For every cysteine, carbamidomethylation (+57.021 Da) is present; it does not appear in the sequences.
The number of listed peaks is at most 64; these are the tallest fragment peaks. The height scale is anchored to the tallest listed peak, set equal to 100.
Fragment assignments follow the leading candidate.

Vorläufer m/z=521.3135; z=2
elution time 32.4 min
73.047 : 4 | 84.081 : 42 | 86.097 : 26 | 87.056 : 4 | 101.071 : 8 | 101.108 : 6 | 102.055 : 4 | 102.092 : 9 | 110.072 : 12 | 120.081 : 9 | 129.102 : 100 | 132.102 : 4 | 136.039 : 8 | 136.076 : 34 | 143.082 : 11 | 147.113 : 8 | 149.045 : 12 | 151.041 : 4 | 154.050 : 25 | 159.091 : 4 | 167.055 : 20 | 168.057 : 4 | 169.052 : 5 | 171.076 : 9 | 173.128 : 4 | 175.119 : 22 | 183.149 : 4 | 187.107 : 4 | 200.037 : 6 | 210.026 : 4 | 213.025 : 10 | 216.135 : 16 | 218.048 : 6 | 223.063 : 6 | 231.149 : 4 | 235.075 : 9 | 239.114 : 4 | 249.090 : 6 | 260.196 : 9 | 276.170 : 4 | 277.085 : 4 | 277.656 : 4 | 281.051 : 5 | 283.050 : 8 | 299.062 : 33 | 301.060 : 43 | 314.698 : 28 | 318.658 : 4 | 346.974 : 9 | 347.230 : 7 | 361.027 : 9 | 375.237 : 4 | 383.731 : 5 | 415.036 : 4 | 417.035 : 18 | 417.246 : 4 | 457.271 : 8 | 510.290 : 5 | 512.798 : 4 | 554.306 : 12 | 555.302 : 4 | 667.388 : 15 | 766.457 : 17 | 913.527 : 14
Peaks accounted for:
84.08: imm K-NH3
86.10: imm L/I
101.11: a1
102.06: imm E
110.07: imm H
120.08: imm F
175.12: y1
276.17: b2
277.66: y4^2+
375.24: b3
383.73: y6^2+
417.25: y3
457.27: y7^2+
512.80: precursor-NH3^2+
554.31: y4
667.39: y5
766.46: y6
913.53: y7
Assignment: KFVIHIER
Match confidence: 99%
Elemental formula: C49H80N14O11 | Mass error: -0.6 ppm | Bond coverage: 6 of 7 | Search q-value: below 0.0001 | From protein: 50S ribosomal protein L24, chloroplastic (Esi_0091_0005, D7G8N0) | Location: 102-109 | Organism: Ectocarpus siliculosus | Observed mass: 1040.612 Da | Residues whose order the peaks leave open: I6-E7

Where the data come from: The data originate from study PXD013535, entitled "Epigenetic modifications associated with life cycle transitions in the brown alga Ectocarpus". The analysed material came from Ectocarpus siliculosus. Recorded for this sample: strain: Ec32; material: histones from isolated nuclei; extract: acid-extracted histones, SDS-PAGE gel band, protease digest. Digestion enzyme: trypsin. MS instrument: Q Exactive HF-X | fragmentation: HCD.